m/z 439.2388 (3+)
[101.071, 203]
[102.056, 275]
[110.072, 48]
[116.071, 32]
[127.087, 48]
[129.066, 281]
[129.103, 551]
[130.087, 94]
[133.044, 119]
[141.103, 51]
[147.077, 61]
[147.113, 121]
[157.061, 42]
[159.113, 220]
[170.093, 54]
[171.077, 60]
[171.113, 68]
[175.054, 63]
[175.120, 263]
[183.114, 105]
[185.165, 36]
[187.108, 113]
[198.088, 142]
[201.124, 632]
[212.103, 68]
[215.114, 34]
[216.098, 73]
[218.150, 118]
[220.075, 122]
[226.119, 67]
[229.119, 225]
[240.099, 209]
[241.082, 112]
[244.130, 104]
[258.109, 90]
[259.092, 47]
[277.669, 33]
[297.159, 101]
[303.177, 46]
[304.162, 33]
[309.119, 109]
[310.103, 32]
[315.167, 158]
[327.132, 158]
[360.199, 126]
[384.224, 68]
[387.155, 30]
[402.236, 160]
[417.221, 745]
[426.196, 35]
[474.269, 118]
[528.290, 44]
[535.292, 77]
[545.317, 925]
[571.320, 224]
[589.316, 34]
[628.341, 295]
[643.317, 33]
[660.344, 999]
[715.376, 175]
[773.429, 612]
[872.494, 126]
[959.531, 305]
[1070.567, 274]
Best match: VEQSVIDKGGAGR
Assignment confidence: confident
Alternatives: nothing close
Calculated monoisotopic mass: 1314.6892 Da | Error: +4.1 ppm | Explained intensity: 68% | Protein match: DUF3798 domain-containing protein (HMPREF9195_00036, A0AA87NW78)
Labelled peaks: 175.120: y1, 303.177: y3, 360.199: y4, 417.221: y5, 545.317: y6, 660.344: y7, 773.429: y8, 872.494: y9, 959.531: y10, 229.119: b2, 215.114: y2-NH3, 528.290: y6-NH3, 643.317: y7-NH3, 1070.567: y11-NH3, 535.292: y11-H2O++, 426.196: b4-H2O, 201.124: a2, 129.066: internal GA, 159.113: internal SV-CO, 187.108: internal SV, 198.088: internal QS-H2O, 216.098: internal QS, 240.099: internal EQ-H2O, 244.130: internal DK, 258.109: internal EQ, 297.159: internal QSV-H2O, 315.167: internal QSV, 101.071: imm Q, 102.056: imm E

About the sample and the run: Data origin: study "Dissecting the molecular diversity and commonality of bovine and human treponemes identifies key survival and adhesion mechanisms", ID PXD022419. The sample: organism: Treponema sp. T19; material: cell pellet. The sample was digested using trypsin. Mass spectrometer: Q Exactive.